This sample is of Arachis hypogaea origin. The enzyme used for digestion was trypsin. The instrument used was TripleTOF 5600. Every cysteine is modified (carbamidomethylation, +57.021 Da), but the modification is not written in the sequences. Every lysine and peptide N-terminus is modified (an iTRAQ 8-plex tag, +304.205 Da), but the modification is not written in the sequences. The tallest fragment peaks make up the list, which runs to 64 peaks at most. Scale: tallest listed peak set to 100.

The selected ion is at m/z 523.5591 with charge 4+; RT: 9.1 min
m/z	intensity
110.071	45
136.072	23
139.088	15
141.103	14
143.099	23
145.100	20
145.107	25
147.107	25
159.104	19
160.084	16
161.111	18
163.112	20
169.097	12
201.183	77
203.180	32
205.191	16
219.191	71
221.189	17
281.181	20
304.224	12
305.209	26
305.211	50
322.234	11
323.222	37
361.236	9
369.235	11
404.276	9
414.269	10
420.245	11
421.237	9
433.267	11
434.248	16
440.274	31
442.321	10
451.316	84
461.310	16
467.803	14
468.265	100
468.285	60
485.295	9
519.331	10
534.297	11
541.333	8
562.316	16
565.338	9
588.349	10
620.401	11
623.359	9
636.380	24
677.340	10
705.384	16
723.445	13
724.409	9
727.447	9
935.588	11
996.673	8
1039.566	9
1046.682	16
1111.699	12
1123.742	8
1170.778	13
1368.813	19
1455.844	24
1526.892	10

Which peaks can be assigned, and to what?
451.316: y1, 442.321: y2 2+, 620.401: y6 2+, 1368.813: y7, 1455.844: y8, 1526.892: y9, 468.285: b1, 565.338: b2, 705.384: b4-H2O, 440.274: a1, 305.211: cleaved tag

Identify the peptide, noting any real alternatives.
YPASEGADLKK, 99%

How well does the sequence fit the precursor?
The theoretical m/z is 523.5608, which gives an error of -3.2 ppm.

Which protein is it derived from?
Peptidase M16C associated domain-containing protein (Ahy_A09g044769, A0A445BKQ6), residues 377 to 387; the same sequence is also encoded elsewhere (other genes: 1).

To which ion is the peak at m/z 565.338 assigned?
The m/z 565.338 peak is b2, meaning the first 2 residues (YP), charge 1+.